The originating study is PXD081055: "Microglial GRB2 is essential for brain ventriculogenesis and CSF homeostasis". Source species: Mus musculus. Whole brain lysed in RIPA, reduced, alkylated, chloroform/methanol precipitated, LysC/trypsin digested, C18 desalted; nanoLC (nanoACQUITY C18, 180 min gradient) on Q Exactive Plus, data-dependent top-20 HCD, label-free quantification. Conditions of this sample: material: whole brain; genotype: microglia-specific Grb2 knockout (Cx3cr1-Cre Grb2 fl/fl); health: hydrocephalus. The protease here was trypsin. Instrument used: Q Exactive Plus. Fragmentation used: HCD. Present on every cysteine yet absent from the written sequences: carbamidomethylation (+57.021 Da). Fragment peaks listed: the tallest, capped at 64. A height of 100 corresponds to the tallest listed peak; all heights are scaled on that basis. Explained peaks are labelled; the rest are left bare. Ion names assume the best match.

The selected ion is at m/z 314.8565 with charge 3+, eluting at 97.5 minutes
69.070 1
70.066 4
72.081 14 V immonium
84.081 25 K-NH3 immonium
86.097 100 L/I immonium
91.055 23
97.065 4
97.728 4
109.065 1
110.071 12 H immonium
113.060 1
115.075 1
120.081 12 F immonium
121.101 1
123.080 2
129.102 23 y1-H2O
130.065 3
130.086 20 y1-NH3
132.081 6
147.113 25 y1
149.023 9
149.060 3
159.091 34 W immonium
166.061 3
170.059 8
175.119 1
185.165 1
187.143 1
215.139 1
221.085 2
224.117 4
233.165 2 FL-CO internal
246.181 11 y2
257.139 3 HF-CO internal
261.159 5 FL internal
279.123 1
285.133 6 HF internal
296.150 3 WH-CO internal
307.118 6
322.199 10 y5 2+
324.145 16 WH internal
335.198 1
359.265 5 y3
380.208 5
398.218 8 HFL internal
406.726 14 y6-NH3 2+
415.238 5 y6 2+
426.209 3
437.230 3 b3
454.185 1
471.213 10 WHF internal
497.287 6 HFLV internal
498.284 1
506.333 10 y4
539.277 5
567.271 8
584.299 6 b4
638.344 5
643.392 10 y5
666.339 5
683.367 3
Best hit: LWHFLVK - confident
PTMs: none
Share of listed intensity explained: 76%
Neutral mass: 941.548 Da
Residues whose order the peaks leave open: none